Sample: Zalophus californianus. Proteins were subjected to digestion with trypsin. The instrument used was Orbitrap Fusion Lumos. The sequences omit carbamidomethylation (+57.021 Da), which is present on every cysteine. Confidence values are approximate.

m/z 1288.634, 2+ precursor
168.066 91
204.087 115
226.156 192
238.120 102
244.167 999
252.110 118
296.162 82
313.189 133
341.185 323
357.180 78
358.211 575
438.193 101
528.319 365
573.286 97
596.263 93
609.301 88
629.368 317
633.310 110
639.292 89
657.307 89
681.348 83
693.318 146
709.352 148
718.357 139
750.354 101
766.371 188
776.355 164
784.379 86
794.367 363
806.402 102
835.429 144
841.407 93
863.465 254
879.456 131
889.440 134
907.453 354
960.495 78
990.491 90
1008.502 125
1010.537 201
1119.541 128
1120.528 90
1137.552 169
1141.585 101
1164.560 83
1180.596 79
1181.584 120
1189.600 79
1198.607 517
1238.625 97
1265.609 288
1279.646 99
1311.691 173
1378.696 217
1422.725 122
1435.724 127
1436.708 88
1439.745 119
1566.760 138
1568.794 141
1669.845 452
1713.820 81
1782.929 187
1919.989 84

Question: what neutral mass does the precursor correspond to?
2575.253 Da. Working: subtract the proton mass 1.00728 from the m/z, then multiply by 2.

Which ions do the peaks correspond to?
y2 +PK at 244.17; y3 +N at 358.21; y5 +GL at 528.32; y6 +T at 629.37; y8 +SF at 863.47; y9 +F at 1010.54; y10 +M at 1141.59; y11 +G at 1198.61; y12 +I at 1311.69; y13 +Q at 1439.75; y14 +E at 1568.79; y15 +T at 1669.85; y15^2+ at 835.43; y16 +I at 1782.93; y17 +H at 1919.99; y17^2+ at 960.50; y21^2+ at 1189.60; b4 at 357.18; b6 +WN at 657.31; b7 +H at 794.37; b8 +I at 907.45; b9 +T at 1008.50; b10 +E at 1137.55; b11 +Q at 1265.61; b11^2+ at 633.31; b12 +I at 1378.70; b13 +G at 1435.72; b13^2+ at 718.36; b14 +M at 1566.76; b15 +F at 1713.82; y2-H2O at 226.16; y3-NH3 at 341.19; y11-H2O at 1180.60; y11-NH3 at 1181.58; y13-NH3 at 1422.73; b3-H2O at 238.12; b6-H2O at 639.29; b7-H2O at 776.36; b8-H2O at 889.44; b9-H2O at 990.49; b10-H2O at 1119.54; b10-NH3 at 1120.53; b12-NH3^2+ at 681.35; b13-H2O^2+ at 709.35; a7 at 766.37; a8 at 879.46; precursor-H2O^2+ at 1279.65; internal NH at 252.11; internal WNH at 438.19; internal PGTWNH at 693.32

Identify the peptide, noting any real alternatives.
TPGTWNHITEQIGMFSFTGLNPK [99%]